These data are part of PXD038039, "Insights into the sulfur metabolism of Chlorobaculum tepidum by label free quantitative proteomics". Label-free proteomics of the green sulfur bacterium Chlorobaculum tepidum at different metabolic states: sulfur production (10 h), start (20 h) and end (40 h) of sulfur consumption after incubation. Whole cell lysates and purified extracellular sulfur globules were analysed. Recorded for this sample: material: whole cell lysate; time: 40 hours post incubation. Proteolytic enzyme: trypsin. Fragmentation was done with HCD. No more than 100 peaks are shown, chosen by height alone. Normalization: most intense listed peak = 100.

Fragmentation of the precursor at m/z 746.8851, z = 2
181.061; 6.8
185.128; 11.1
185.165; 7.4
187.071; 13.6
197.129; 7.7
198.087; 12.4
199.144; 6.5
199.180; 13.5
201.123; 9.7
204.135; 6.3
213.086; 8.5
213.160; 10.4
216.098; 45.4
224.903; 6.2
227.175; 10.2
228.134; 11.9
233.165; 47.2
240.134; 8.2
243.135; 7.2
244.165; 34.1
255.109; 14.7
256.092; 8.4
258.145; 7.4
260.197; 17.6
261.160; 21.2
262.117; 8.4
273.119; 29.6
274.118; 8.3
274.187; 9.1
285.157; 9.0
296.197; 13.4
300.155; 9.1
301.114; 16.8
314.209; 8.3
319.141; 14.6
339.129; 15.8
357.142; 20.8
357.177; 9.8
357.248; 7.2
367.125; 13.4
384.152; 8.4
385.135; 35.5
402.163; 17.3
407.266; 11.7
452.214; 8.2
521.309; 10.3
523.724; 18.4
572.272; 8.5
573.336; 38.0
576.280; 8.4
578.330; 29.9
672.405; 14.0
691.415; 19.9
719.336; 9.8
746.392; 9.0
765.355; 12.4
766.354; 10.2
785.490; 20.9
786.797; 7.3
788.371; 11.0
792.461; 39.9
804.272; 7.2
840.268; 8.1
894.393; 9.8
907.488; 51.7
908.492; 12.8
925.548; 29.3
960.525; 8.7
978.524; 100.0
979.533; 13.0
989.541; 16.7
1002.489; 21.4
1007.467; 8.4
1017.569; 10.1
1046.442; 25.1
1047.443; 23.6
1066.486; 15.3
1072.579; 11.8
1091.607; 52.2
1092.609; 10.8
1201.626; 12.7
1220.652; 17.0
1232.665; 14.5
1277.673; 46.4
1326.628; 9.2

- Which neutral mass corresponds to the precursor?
  The calculation (m/z − 1.00728) × 2 returns 1491.756 Da.

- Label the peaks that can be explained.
  260.197,y2 +IK
407.266,y3 +F
521.309,y4 +N
578.330,y5 +G
691.415,y6 +L
792.461,y7 +T
907.488,y8 +D
978.524,y9 +A
1091.607,y10 +L
1220.652,y11 +E
1277.673,y12 +G
216.098,b2 +TN
273.119,b3 +G
402.163,b4 +E
198.087,b2-H2O
255.109,b3-H2O
256.092,b3-NH3
384.152,b4-H2O
385.135,b4-NH3
185.128,int LA
187.071,int GE
233.165,int FI-CO
243.135,int EL
261.160,int FI
262.117,int NF
285.157,int LGN
300.155,int GEL
301.114,int NGE
319.141,int GNF
908.492,y8 13C
979.533,y9 13C
1092.609,y10 13C

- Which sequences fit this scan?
  TNGELADTLGNFIK - confident